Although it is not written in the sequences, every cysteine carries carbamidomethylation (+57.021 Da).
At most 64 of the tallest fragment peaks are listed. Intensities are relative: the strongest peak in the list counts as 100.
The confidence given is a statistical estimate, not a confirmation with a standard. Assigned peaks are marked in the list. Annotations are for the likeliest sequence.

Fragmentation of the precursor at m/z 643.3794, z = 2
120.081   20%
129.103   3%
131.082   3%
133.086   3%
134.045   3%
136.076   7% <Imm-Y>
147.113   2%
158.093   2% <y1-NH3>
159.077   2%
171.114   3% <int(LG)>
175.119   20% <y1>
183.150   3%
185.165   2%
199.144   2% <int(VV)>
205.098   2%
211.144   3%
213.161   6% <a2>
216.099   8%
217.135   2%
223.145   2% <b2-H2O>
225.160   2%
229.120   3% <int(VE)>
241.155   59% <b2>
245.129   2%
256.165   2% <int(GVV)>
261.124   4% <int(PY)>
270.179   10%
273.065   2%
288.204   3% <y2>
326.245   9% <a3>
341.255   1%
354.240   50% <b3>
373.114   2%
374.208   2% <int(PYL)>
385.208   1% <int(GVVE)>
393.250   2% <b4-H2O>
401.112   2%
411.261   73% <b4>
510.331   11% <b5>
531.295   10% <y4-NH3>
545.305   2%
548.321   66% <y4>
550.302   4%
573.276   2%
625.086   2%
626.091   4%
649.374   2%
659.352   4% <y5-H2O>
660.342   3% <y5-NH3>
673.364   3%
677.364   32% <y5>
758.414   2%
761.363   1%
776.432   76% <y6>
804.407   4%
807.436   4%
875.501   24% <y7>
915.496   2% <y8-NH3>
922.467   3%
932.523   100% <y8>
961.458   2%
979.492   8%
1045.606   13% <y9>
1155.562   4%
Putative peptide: (+27.99)-IVLGVVEPYLR
Match confidence: 0.90
Mods: formylation on the N-terminus | Molecular formula: C61H100N14O16 | Monoisotopic mass: 1284.7442 Da | Mass error: +0.1 ppm | Bonds covered: 8 of 10 | Protein match: Serine/threonine-protein phosphatase 2A activator (SMACR_03446, A0A8S8ZVF7) | Protein positions: 329-339 | Taxon: Sordaria macrospora | Order not shown by the fragments: I1-V2, P8-Y9

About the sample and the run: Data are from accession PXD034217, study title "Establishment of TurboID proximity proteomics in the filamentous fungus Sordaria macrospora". The sample is from Sordaria macrospora. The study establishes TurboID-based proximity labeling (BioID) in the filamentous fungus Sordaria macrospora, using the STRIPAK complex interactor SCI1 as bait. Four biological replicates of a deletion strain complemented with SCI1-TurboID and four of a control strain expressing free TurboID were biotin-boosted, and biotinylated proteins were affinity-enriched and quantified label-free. The sample: material: mycelium; medium: Sordaria Westergaard's medium with 50 nM biotin and 40 mg/L arginine; time: 4 days growth; treatment: biotin boost 10 µM, 30 min; extract: biotin affinity purification (Strep-Tactin). Protease for the digest: trypsin. Run on Q Exactive HF. The peak lists were processed by MaxQuant, which moves fragments of known charge to their 1+ m/z.